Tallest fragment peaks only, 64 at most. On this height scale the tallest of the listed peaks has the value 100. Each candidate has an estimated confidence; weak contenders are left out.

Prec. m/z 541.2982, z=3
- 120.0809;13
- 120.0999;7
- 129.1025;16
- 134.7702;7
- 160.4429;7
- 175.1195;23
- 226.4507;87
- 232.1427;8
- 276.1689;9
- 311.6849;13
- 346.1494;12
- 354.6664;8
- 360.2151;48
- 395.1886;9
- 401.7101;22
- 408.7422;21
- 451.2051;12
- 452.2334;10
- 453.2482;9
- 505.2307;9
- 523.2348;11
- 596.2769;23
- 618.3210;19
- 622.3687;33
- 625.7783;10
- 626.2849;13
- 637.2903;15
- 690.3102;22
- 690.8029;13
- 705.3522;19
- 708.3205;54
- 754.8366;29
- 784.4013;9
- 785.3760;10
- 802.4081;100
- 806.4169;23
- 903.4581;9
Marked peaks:
* 175.1195 = y1
* 452.2334 = y4
* 596.2769 = y6
* 806.4169 = y8
* 903.4581 = y9
* 276.1689 = b5++
* 622.3687 = b6
* 311.6849 = b6++
* 360.2151 = b7++
* 408.7422 = b8++
Candidate sequences:
* PSLRPAPPPISGGGYR [0.90]
PTMs: none | Formula: C73H116N22O20 | Monoisotopic mass: 1620.8736 Da | Mass error: -0.5 ppm | Explained intensity: 28% | Bond coverage: 7 of 15 | Peptide ends: one end was not made by the enzyme

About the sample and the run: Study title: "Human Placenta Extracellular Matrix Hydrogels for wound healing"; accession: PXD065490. Source species: Homo sapiens. Experimental condition: material: decellularized placental extracellular matrix. Protease: trypsin. The data come from Orbitrap Exploris 480.